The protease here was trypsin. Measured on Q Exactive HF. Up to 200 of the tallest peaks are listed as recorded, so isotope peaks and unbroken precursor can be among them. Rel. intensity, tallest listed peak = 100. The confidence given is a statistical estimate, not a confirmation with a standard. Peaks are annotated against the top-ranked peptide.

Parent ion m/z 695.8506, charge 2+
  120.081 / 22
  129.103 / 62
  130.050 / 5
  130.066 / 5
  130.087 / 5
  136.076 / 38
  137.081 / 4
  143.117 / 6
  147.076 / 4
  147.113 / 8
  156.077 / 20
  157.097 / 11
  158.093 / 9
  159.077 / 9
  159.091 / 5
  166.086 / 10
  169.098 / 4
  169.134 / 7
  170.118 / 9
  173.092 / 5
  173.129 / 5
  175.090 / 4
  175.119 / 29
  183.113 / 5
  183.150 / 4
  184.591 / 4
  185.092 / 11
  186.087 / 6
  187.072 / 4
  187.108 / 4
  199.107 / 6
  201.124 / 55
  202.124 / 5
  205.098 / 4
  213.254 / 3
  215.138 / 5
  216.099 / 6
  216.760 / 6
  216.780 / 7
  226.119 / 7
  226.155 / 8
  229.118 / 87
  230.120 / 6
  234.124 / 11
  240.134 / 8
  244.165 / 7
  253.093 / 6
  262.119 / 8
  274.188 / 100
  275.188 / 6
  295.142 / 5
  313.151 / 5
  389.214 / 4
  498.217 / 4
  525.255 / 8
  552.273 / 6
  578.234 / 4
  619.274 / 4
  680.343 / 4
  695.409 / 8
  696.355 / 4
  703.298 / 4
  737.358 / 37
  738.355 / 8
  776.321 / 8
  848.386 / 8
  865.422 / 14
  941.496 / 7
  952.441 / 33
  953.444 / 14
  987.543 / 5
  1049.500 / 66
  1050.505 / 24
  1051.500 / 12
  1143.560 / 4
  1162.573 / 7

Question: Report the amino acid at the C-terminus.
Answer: R, that is, arginine.

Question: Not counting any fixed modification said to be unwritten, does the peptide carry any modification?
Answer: None.

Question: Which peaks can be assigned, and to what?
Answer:
* 175.119 = y1+
* 274.188 = y2+
* 389.214 = y3+
* 552.273 = y4+
* 680.343 = y5+
* 737.358 = y6+
* 865.422 = y7+
* 952.441 = y8+
* 1049.500 = y9+
* 525.255 = y9++
* 1162.573 = y10+
* 229.118 = b2+
* 158.093 = y1-NH3+
* 848.386 = y7-NH3+
* 201.124 = a2+
* 157.097 = internal PS-CO
* 185.092 = internal PS
* 186.087 = internal QG
* 216.099 = internal SQ
* 295.142 = internal PSQ-H2O
* 313.151 = internal PSQ
* 136.076 = Y immonium
* 137.081 = Y immonium M+1
* 230.120 = b2+ M+1
* 275.188 = y2+ M+1
* 738.355 = y6+ M+1
* 953.444 = y8+ M+1
* 1050.505 = y9+ M+1
* 1051.500 = y9+ M+2

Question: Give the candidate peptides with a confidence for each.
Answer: {"VELPSQGQYDVR": "99%"}

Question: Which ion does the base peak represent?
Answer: Peak m/z 274.188 -> y2+: the last 2 residues (VR), charge 1+.